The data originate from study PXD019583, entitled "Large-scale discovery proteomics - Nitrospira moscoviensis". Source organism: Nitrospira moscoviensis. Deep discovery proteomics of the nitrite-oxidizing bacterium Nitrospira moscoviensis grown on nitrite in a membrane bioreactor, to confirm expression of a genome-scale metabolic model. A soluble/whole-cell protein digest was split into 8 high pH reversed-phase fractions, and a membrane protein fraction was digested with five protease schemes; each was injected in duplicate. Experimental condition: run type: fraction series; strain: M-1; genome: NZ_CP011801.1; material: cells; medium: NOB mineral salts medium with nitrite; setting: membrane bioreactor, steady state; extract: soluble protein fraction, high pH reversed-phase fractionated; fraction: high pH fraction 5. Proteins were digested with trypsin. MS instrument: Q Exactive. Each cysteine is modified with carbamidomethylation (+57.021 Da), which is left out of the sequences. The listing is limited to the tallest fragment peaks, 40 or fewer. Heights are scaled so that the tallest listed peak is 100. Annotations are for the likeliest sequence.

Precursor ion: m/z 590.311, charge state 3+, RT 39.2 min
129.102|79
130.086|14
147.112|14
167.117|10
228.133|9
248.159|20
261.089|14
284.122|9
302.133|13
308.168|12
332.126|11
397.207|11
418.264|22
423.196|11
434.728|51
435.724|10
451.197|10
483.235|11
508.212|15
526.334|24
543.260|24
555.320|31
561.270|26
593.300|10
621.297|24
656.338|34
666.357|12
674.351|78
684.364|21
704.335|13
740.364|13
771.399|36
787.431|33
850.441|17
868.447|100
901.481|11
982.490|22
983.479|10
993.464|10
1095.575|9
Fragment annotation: 129.102 (y1-H2O+), 130.086 (y1-NH3+), 147.112 (y1+), 228.133 (int(LN)), 248.159 (y2+), 261.089 (int(ME)), 284.122 (int(EAT-H2O)), 302.133 (int(EAT)), 308.168 (int(HGL)), 332.126 (int(MEA)), 418.264 (y4+), 434.728 (y8++), 483.235 (y9-NH3++), 508.212 (int(PSEHG)), 543.260 (b5-H2O+), 555.320 (y5+), 561.270 (b5+), 621.297 (int(PSEHGL)), 656.338 (b6-H2O+), 666.357 (y6-H2O+), 674.351 (b6+), 684.364 (y6+), 771.399 (y7+), 787.431 (b7+), 850.441 (y8-H2O+), 868.447 (y8+), 901.481 (b8+), 982.490 (y9+), 1095.575 (y10+)
Leading candidate: KMEATLLNPSEHGLTK - almost certain
Modified residues: none
Elemental formula: C76H129N21O25S
Theoretical neutral mass: 1767.9189 Da
Matched intensity: 86%
Cleavages seen: 10 of 15
Species: Nitrospira moscoviensis
Residues the ladder does not order: K1-T5, G13-L14